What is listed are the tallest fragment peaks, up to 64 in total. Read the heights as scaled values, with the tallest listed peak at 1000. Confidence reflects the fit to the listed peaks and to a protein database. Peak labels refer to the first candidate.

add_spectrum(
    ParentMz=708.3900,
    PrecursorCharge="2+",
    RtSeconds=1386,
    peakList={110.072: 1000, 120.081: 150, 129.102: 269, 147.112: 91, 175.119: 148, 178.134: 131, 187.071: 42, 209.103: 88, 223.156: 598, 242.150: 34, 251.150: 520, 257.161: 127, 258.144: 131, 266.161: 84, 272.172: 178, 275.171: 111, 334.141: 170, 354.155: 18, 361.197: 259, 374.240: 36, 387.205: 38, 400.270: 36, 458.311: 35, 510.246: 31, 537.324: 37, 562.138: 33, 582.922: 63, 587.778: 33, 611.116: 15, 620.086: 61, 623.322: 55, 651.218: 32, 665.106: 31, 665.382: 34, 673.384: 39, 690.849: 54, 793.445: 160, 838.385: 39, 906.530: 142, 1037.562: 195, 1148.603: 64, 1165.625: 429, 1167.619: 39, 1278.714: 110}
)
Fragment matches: 175.119 [y1 +R] | 272.172 [y2 +P] | 400.270 [y3 +K] | 537.324 [y4 +H] | 665.382 [y5 +Q] | 793.445 [y6 +Q] | 906.530 [y7 +I] | 1037.562 [y8 +M] | 1165.625 [y9 +Q] | 1278.714 [y10 +L] | 251.150 [b2 +HL] | 510.246 [b4 +QM] | 623.322 [b5 +I] | 1148.603 [y9-NH3] | 361.197 [b3-H2O] | 223.156 [a2] | 242.150 [internal LQ] | 266.161 [internal HK] | 110.072 [imm H]
Proposed peptide: HLQMIQQHKPR
Conf.: very high
PTMs: none | Theoretical neutral mass: 1414.7616 Da | Explained intensity: 69% | Measured neutral mass: 1414.765 Da | Stretches of unproven order: none

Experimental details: Species: Arabidopsis thaliana. The sample: strain: Col-0; material: roots; treatment: naphthyl acetic acid; dose: 5 µM; time: 3 days after treatment (17 days growth); medium: 0.3x Murashige and Skoog, 1% sucrose, liquid; extract: anti-GFP co-immunoprecipitation of crosslinked microsomes. Proteolytic enzyme: trypsin. Spectra from Q Exactive.